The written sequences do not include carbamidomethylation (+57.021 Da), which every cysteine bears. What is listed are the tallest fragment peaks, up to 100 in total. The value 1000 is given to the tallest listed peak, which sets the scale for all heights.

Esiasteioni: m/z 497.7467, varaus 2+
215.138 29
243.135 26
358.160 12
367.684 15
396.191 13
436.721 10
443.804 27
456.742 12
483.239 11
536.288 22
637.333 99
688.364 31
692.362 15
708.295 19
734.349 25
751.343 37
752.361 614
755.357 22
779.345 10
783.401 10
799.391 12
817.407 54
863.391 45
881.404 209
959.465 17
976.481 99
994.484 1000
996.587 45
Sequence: LEDTM(ox)K(hib)R, probability 0.90
Mods: oxidation on M5 and hydroxyisobutyrylation on K6; Molecular formula: C40H71N11O16S; Calculated monoisotopic mass: 993.4801 Da; Error: -1.3 ppm; Intensity explained: 86%; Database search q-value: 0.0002; Neutral mass: 993.479 Da; Order not fixed by the main ion series: M5-R7
Fragment matches: 994.484 (p) | 752.361 (y5) | 881.404 (y6) | 637.333 (y4) | 817.407 (y6-CH4SO) | 863.391 (y6-H2O) | 688.364 (y5-CH4SO) | 215.138 (a2) | 243.135 (b2) | 734.349 (y5-H2O) | 536.288 (y3) | 367.684 (y5-H2O++) | 358.160 (b3)

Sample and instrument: Sample organism: Mus musculus. The sample: material: kidney. The proteins were cleaved with trypsin. Instrument | timsTOF Pro. The software merged each recognised isotope cluster into one peak at charge 1.